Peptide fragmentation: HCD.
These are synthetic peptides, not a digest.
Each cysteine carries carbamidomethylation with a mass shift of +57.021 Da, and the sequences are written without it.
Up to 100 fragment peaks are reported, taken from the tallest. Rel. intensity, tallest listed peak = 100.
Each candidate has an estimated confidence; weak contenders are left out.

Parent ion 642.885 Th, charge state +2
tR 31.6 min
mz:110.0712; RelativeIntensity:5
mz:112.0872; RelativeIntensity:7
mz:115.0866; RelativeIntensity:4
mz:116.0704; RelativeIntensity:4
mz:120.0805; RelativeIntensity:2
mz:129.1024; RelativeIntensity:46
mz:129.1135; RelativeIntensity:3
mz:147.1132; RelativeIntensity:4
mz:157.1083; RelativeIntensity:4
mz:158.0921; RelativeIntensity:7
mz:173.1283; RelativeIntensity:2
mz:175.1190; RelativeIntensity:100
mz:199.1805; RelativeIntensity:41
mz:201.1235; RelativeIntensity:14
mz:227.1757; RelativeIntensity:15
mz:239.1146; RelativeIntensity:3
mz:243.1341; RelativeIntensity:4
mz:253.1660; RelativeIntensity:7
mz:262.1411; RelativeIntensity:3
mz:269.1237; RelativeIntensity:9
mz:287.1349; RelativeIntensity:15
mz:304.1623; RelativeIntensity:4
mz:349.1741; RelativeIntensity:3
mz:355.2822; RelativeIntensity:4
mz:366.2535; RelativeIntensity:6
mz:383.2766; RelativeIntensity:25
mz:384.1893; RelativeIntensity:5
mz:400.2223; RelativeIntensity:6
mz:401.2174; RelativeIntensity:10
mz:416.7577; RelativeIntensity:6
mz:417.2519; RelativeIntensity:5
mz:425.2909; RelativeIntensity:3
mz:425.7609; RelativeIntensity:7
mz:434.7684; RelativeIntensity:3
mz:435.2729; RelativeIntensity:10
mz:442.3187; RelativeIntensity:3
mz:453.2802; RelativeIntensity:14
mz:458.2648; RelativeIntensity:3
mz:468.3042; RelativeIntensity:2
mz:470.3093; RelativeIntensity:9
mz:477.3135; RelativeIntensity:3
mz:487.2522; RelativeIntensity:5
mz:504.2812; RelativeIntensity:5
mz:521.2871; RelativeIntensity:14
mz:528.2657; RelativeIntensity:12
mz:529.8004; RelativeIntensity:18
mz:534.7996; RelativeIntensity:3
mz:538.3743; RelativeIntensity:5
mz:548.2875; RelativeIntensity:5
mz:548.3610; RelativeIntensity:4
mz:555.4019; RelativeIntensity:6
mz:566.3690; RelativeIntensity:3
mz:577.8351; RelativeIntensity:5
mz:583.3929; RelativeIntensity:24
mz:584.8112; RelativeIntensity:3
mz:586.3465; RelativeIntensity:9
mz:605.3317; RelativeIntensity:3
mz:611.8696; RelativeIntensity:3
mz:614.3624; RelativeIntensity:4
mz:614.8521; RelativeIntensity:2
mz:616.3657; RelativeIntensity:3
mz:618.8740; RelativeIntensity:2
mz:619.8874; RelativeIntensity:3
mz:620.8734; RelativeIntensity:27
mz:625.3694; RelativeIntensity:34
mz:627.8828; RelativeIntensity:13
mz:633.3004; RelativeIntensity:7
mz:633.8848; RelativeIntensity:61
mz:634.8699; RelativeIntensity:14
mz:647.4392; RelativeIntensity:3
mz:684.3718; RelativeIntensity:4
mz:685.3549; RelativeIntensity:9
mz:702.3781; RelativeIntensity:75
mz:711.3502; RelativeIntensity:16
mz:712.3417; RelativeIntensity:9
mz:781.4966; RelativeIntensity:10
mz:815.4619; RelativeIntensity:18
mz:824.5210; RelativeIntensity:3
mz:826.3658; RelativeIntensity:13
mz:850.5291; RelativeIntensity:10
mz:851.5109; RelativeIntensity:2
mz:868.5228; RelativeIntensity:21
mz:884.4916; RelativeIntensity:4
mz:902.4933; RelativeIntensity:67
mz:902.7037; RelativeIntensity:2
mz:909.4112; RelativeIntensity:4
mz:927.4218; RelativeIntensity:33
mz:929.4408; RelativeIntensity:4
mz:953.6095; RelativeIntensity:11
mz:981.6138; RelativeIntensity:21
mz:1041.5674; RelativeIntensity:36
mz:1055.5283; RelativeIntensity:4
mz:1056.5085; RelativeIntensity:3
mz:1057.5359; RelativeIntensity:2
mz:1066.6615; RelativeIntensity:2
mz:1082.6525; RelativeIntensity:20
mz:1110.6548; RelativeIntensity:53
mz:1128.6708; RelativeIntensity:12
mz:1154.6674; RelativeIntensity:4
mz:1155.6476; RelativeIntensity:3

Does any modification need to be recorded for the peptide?
No, none to report.

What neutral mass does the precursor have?
Multiplying (m/z − 1.00728) by 2 gives a neutral mass of 1283.755 Da.

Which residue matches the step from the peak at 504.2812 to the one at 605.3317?
The residue mass of threonine (T) is 101.0477, which matches the gap of 101.0505.

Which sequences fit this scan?
- LIRSLPTSLER [0.99]

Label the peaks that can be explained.
112.0872 → Imm-R-NH3
129.1135 → Imm-R
157.1083 → y1-H2O
158.0921 → y1-NH3
173.1283 → int SL-CO
175.1190 → y1
199.1805 → a2
201.1235 → int SL
227.1757 → b2
243.1341 → int LE
287.1349 → y2-NH3
304.1623 → y2
355.2822 → a3
366.2535 → b3-NH3
383.2766 → b3
400.2223 → y3-NH3
417.2519 → y3
425.7609 → b8-H2O 2+
434.7684 → b8 2+
453.2802 → b4-NH3
470.3093 → b4
487.2522 → y4-NH3
504.2812 → y4
521.2871 → y9-NH3 2+
528.2657 → int PTSLE
529.8004 → y9 2+
555.4019 → a5
566.3690 → b5-NH3
577.8351 → y10-NH3 2+
583.3929 → b5
586.3465 → y10 2+
605.3317 → y5
633.8848 → precursor-H2O 2+
684.3718 → y6-H2O
685.3549 → y6-NH3
702.3781 → y6
781.4966 → b7
815.4619 → y7
850.5291 → b8-H2O
851.5109 → b8-NH3
868.5228 → b8
884.4916 → y8-H2O
902.4933 → y8
953.6095 → a9
981.6138 → b9
1041.5674 → y9-NH3
1082.6525 → a10
1110.6548 → b10
1154.6674 → y10-NH3

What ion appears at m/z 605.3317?
The signal at m/z 605.3317 corresponds to y5, namely the last 5 residues (TSLER), charge 1+.

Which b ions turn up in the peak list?
b2, b3, b4, b5, b7, b8, b9 and b10.